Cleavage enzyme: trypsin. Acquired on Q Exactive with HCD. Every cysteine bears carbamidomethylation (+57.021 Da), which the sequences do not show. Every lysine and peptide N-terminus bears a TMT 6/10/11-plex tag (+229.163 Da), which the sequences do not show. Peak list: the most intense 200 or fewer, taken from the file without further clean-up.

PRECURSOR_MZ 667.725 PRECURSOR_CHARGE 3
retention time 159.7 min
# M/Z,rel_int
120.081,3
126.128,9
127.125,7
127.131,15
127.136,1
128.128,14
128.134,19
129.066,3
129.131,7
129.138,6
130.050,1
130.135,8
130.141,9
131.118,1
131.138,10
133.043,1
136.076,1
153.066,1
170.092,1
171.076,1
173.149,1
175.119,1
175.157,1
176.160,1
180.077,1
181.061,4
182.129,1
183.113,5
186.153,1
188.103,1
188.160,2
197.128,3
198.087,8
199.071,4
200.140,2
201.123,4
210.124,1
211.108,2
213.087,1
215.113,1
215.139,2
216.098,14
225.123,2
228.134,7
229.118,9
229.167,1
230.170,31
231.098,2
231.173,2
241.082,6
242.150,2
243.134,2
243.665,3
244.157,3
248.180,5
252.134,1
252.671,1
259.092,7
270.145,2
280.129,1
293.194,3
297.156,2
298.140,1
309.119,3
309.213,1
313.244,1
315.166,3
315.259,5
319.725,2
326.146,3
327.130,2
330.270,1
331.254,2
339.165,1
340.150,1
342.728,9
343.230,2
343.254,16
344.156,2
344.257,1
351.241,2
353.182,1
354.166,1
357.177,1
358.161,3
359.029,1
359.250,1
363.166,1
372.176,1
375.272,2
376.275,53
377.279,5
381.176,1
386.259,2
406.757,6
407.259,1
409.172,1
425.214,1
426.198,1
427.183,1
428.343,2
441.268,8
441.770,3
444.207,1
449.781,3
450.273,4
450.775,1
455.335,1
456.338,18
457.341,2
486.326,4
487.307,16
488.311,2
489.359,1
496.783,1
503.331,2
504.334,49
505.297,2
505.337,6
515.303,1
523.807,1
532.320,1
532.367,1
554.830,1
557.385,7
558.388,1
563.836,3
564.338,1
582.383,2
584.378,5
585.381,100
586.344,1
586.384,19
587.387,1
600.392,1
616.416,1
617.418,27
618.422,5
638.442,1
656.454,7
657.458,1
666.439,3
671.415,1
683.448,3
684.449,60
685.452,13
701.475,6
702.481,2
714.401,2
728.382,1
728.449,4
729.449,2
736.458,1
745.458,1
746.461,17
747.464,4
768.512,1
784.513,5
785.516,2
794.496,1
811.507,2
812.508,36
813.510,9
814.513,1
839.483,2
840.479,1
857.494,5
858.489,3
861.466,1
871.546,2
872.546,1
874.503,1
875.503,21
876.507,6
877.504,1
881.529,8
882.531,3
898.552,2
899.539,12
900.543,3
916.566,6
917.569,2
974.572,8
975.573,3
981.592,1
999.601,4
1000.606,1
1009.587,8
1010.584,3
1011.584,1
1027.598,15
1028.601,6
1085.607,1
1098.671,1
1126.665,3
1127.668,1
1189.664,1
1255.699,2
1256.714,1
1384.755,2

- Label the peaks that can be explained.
  y1+ +K (376.275), y2+ +Q (504.334), y2++ (252.671), y3+ +L (617.418), y3++ (309.213), y4+ +E (746.461), y5+ +E (875.503), y6+ +V (974.572), y8+ +SQ (1189.664), b1+ +L (343.254), b2+ +L (456.338), b3+ +E (585.381), b4+ +V (684.449), b5+ +Q (812.508), b6+ +S (899.539), b7+ +Q (1027.598), b8+ +V (1126.665), b9+ +E (1255.699), b10+ +E (1384.755), y1-NH3+ (359.250), y2-H2O+ (486.326), y2-NH3+ (487.307), y2-NH3++ (244.157), y3-NH3+ (600.392), y4-H2O+ (728.449), y5-H2O+ (857.494), y7-NH3+ (1085.607), b5-H2O+ (794.496), b6-H2O+ (881.529), b7-H2O+ (1009.587), a1+ (315.259), a2+ (428.343), a3+ (557.385), a4+ (656.454), a5+ (784.513), a6+ (871.546), a7+ (999.601), a8+ (1098.671), internal QS-CO (188.103), internal QS-H2O (198.087), internal VQ-CO (200.140), internal EV-CO (201.123), internal EV-H2O (211.108), internal LE-CO (215.139), internal QS (216.098), internal LE-H2O (225.123), internal VQ (228.134), internal EV (229.118), internal EE-CO (231.098), internal EE-H2O (241.082), internal LQ (242.150), internal LE (243.134), internal EE (259.092), internal VQS-H2O (297.156), internal VQS (315.166), internal QSQ-H2O (326.146), internal EVQ-H2O (339.165), internal VEE-H2O (340.150), internal QSQ (344.156), internal EEL-H2O (354.166), internal EVQ (357.177), internal VEE (358.161), internal EEL (372.176), internal EVQS (444.207), intact tag (230.170), tag reporter (126.128), tag reporter (127.125), tag reporter (127.131), tag reporter (127.136), tag reporter (128.128), tag reporter (128.134), tag reporter (129.131), tag reporter (129.138), tag reporter (130.135), tag reporter (130.141), tag reporter (131.138), intact tag M+1 (231.173), b1+ M+1 (344.257), y1+ M+1 (377.279), b2+ M+1 (457.341), y2-NH3+ M+1 (488.311), y2+ M+1 (505.337), a3+ M+1 (558.388), b3+ M+1 (586.384), b3+ M+2 (587.387), y3+ M+1 (618.422), a4+ M+1 (657.458), b4+ M+1 (685.452), y4-H2O+ M+1 (729.449), y4+ M+1 (747.464), a5+ M+1 (785.516), b5+ M+1 (813.510), b5+ M+2 (814.513), a6+ M+1 (872.546), y5+ M+1 (876.507), y5+ M+2 (877.504), b6-H2O+ M+1 (882.531), b6+ M+1 (900.543), y6+ M+1 (975.573), a7+ M+1 (1000.606), b7-H2O+ M+1 (1010.584), b7-H2O+ M+2 (1011.584), b7+ M+1 (1028.601), b8+ M+1 (1127.668)

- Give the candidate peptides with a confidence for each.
  LLEVQSQVEELQK
Match confidence: 99%

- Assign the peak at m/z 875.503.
  That peak, m/z 875.503, is y5+: the last 5 residues (EELQK), charge 1+.